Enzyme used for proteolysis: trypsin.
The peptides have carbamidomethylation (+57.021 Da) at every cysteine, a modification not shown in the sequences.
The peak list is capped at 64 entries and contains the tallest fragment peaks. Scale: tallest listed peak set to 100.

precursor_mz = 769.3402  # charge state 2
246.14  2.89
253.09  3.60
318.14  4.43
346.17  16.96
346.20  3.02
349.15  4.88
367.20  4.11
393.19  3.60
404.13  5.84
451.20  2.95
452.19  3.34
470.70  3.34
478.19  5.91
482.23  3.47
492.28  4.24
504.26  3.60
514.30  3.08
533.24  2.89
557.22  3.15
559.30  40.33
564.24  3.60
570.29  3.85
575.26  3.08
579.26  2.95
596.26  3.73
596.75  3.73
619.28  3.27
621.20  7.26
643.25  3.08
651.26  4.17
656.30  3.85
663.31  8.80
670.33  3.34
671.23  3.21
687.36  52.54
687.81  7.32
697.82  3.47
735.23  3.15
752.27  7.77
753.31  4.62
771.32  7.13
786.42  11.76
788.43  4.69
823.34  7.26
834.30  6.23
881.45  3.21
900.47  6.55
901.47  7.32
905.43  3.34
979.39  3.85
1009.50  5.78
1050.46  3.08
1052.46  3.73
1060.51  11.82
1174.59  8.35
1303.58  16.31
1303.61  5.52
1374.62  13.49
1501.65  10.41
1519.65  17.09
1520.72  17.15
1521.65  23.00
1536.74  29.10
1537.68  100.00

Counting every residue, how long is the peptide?
Peptide length = 13 residues.

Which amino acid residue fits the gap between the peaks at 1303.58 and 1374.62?
Gap: 71.04 | Match: alanine (A) | Residue mass: 71.04

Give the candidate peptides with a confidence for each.
YANECNVQGRPMV (0.99)

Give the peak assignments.
| m/z | ion |
|---|---|
| 1537.68 | prec |
| 687.36 | y(6) |
| 559.30 | y(5) |
| 346.17 | y(3) |
| 1303.58 | y(11) |
| 1374.62 | y(12) |
| 1060.51 | y(9) |
| 786.42 | y(7) |
| 752.27 | b(6) |
| 687.81 | y(12)++ |
| 901.47 | y(8) iso1 |
| 621.20 | b(5)-NH3 |
| 900.47 | y(8) |
| 834.30 | b(7)-NH3 |
| 478.19 | b(4) |
| 349.15 | b(3) |
| 979.39 | b(8) |
| 596.75 | b(10)++ |
| 670.33 | y(6)-NH3 |
| 735.23 | b(6)-NH3 |